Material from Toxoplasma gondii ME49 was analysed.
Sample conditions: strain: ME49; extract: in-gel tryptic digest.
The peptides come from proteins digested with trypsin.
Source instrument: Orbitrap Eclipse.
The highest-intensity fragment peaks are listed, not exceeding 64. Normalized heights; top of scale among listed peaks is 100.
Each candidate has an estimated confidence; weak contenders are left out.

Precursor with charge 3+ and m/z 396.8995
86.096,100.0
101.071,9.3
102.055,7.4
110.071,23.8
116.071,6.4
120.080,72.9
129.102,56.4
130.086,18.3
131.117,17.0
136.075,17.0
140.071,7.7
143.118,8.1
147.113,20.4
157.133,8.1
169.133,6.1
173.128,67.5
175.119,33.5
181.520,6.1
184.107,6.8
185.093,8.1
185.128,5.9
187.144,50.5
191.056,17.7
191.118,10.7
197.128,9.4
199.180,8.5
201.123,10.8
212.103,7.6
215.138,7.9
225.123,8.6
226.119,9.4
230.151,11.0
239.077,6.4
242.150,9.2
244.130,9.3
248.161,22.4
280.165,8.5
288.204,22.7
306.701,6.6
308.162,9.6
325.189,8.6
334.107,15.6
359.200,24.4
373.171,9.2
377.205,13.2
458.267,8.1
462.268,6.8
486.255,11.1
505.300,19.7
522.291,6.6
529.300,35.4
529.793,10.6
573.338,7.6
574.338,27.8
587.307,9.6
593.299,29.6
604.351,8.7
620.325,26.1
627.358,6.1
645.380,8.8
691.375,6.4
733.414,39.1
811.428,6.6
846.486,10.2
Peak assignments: 147.113 y(1) +K; 248.161 y(2) +T; 377.205 y(3) +E; 505.300 y(4) +K; 620.325 y(5) +D; 733.414 y(6) +L; 846.486 y(7) +L; 242.150 b(2) +LQ; 129.102 y(1)-H2O; 130.086 y(1)-NH3; 230.151 y(2)-H2O; 116.071 y(2)-NH3(2+); 529.300 y(9)-H2O(2+); 529.793 y(9)-NH3(2+); 225.123 b(2)-NH3; 325.189 b(3)-H2O; 462.268 b(8)-H2O(2+); 373.171 internal DKE; 486.255 internal LDKE; 86.096 imm L/I; 101.071 imm Q; 102.055 imm E
Peptide candidates:
#1 LQTLLDKETK (prob. 0.99)
Modifications: none
Formula: C52H93N13O18
Backbone bonds with an ion: 8 of 9
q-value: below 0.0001
Species: Toxoplasma gondii
Measured neutral mass: 1187.677 Da
Residues whose order the peaks leave open: L1-Q2